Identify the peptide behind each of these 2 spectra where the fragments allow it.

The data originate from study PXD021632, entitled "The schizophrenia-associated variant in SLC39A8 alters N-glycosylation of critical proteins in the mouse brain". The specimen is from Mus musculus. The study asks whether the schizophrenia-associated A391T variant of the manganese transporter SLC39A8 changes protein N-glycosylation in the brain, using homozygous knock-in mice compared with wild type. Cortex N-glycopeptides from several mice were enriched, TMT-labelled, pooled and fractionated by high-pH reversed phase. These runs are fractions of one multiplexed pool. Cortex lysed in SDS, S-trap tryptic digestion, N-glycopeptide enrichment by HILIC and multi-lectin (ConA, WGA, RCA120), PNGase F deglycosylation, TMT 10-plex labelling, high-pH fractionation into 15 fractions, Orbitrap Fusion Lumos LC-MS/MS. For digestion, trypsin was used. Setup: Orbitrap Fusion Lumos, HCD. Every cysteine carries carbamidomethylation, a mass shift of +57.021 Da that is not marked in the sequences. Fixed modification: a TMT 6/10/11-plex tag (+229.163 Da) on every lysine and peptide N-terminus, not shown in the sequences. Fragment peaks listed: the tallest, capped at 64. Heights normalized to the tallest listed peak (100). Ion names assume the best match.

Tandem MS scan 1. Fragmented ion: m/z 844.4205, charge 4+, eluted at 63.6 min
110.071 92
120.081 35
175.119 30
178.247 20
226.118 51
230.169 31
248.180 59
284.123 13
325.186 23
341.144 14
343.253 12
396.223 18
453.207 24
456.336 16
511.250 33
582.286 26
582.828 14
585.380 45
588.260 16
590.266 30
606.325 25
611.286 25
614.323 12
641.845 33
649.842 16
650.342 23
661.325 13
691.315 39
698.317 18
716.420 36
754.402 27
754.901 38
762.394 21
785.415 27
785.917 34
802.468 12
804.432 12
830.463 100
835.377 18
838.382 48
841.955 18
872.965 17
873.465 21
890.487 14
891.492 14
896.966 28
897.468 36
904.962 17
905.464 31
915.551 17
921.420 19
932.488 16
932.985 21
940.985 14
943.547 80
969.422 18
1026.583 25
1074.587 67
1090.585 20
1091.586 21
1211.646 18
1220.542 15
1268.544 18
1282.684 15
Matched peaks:
  175.12 y1 +R
  453.21 y3 +YD
  590.27 y4 +H
  691.32 y5 +T
  838.38 y6 +F
  343.25 b1 +L
  456.34 b2 +L
  585.38 b3 +E
  716.42 b4 +M
  830.46 b5 +N
  943.55 b6 +L
  1074.59 b7 +M
  1211.65 b8 +H
  606.33 b8^2+
  1282.68 b9 +A
  641.85 b9^2+
  754.40 b11^2+ +PQ
  896.97 b14^2+ +VAD
  932.49 b15^2+ +A
  921.42 y7-64
  1220.54 y10-64
  802.47 a5
  915.55 a6
  226.12 PQ internal
  325.19 PQV internal
  396.22 APQV internal
  511.25 PQVAD internal
  582.29 PQVADA internal
  110.07 immonium H
  120.08 immonium F
  230.17 whole tag
  754.90 b11^2+ M+1
  897.47 b14^2+ M+1
  932.99 b15^2+ M+1
First choice: LLEMNLMHAPQVADAILGNQM(ox)FTHYDR as its M+1 isotope (75%); else LLEMNLMHAPQ(deam)VADAILGNQM(ox)FTHYDR (5%)

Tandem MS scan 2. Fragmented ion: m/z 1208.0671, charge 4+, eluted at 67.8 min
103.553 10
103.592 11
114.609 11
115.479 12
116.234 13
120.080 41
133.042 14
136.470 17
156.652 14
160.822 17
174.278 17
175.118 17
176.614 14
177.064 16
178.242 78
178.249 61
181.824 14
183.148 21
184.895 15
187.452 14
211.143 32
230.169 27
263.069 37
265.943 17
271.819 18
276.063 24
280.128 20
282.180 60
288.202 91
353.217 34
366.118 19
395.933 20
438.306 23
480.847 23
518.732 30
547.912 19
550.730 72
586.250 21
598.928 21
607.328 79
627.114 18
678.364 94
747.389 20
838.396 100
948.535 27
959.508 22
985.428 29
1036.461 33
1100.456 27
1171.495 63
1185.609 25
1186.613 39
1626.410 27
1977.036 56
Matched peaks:
  175.12 y1 +R
  288.20 y2 +I
  959.51 y8
  1185.61 y10 +PE
  607.33 b3 +VYD
  678.36 b4 +A
  838.40 b5 +C
  985.43 b6 +M(ox)
  1100.46 b7 +D
  1171.50 b8 +A
  1036.46 b7-64
  282.18 PLA internal
  353.22 PLAA internal
  120.08 immonium F
  133.04 immonium C(cam)
  230.17 whole tag
First choice: VYDACM(ox)DAFDCLPLAALMN(deam)QQFLCVHGGLSPEINTLDDIR (35%); else VYDACM(ox)DAFDCLPLAALMNQQFLCVHGGLSPEINTLDDIR as its M+1 isotope (30%); else VYDACM(ox)DAFDCLPLAALMNQ(deam)QFLCVHGGLSPEINTLDDIR (10%); else VYDACM(ox)DAFDCLPLAALMNQQ(deam)FLCVHGGLSPEINTLDDIR (10%)
The 1 Da shift has two readings: isotope or deamidation.